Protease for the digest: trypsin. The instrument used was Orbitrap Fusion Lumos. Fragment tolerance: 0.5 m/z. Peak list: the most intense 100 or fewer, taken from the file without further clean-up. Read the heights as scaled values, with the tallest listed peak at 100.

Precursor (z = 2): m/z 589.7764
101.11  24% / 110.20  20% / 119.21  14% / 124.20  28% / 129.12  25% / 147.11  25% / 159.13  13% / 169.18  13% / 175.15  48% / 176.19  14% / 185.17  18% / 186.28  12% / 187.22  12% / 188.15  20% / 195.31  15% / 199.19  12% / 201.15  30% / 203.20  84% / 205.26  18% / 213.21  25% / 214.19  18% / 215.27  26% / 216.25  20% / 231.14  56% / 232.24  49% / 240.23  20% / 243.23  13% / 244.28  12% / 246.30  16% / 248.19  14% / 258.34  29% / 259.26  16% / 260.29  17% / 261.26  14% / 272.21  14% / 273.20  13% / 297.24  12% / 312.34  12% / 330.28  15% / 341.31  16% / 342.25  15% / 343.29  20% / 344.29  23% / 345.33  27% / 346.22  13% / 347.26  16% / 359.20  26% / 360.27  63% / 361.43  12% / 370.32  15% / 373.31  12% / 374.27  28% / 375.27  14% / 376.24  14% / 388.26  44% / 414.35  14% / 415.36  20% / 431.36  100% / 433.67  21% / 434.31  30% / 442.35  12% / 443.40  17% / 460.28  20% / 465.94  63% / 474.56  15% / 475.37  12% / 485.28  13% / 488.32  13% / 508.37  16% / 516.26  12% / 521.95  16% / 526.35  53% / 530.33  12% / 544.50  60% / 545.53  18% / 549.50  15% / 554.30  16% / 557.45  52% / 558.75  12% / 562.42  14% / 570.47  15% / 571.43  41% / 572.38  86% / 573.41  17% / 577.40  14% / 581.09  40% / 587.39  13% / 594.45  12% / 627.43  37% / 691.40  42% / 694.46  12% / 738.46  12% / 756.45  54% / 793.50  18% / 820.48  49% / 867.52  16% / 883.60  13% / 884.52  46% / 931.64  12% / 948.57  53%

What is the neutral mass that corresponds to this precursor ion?
1177.538 Da, the result of (m/z minus 1.00728) times 2.

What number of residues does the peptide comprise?
A total of 10 residues.

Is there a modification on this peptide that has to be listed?
Yes, record oxidation on M5.

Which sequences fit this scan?
TEQEM(ox)LAQGR (0.99)

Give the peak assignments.
175.15 -> y1; 203.20 -> a2; 213.21 -> b2-18; 231.14 -> b2; 232.24 -> y2; 341.31 -> b3-18; 343.29 -> y3-17; 359.20 -> b3; 360.27 -> y3; 361.43 -> y3 13C; 431.36 -> y4; 460.28 -> a4; 488.32 -> b4; 544.50 -> y5; 545.53 -> y5 13C; 581.09 -> precursor-18(2+); 691.40 -> y6; 820.48 -> y7; 948.57 -> y8